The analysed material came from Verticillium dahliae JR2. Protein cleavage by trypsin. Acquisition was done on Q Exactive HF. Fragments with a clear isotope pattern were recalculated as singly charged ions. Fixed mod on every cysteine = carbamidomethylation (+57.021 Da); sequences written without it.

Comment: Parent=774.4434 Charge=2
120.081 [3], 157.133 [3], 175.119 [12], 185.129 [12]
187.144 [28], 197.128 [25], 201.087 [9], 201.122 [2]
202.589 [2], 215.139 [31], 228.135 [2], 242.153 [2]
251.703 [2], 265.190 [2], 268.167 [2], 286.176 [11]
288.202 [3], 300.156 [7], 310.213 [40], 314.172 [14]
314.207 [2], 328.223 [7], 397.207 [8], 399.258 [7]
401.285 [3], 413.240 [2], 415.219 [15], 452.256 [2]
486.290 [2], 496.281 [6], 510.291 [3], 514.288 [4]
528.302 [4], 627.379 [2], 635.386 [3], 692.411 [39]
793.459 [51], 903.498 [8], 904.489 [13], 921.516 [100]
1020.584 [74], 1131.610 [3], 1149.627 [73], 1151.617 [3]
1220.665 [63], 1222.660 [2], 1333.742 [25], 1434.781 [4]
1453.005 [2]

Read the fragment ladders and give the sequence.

Precursor (2+) at m/z 774.4434: neutral mass 1546.872 Da.

y ladder, starting at 19.018 for water plus a proton, read from the C-terminus:
y1 175.119: +156.101 = R
y2 288.202: +113.083 = L/I
y3 401.285: +113.083 = L/I
y5 635.386: +234.101 = a gap that may be A + Y, or F + S, or H + P (this step gives no order)
y6 692.411: +57.025 = G
y7 793.459: +101.048 = T
y8 921.516: +128.057 = Q
y9 1020.584: +99.068 = V
y10 1149.627: +129.043 = E
y11 1220.665: +71.038 = A
y12 1333.742: +113.077 = L/I
y13 1434.781: +101.039 = T
End of the y ladder to MH+: 113.10 = L/I

From a start of one proton (1.007), the b ions read from the N-terminal end:
b2 215.139: +214.132 = a gap that may be L/I + T (this step gives no order)
b3 328.223: +113.084 = L/I
b4 399.258: +71.035 = A
b5 528.302: +129.044 = E
b6 627.379: +99.077 = V

Reading, N- to C-terminus: LTLAEVQTG[234.101]LLR (unresolved stretches are given as masses). L is written for L/I.

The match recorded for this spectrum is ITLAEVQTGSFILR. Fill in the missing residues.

234.101: SF, 234.100 by calculation
Its calculated mass is 1546.872 Da, and the precursor gives 1546.872.

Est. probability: 0.99
Fragment ions: 120.081 [imm. F], 157.133 [int(LA-CO)], 175.119 [y1+], 185.129 [int(LA)], 187.144 [a2+], 197.128 [b2-H2O+], 201.087 [int(AE)], 215.139 [b2+], 228.135 [int(VQ)], 268.167 [int(TLA-H2O)], 286.176 [int(TLA)], 288.202 [y2+], 300.156 [int(AEV)], 310.213 [b3-H2O+], 314.172 [int(LAE)], 328.223 [b3+], 399.258 [b4+], 401.285 [y3+], 413.240 [int(LAEV)], 415.219 [int(TLAE)], 452.256 [y8-H2O++], 510.291 [b5-H2O+], 528.302 [b5+], 627.379 [b6+], 635.386 [y5+], 692.411 [y6+], 793.459 [y7+], 903.498 [y8-H2O+], 904.489 [y8-NH3+], 921.516 [y8+], 1020.584 [y9+], 1131.610 [y10-H2O+], 1149.627 [y10+], 1220.665 [y11+], 1333.742 [y12+], 1434.781 [y13+]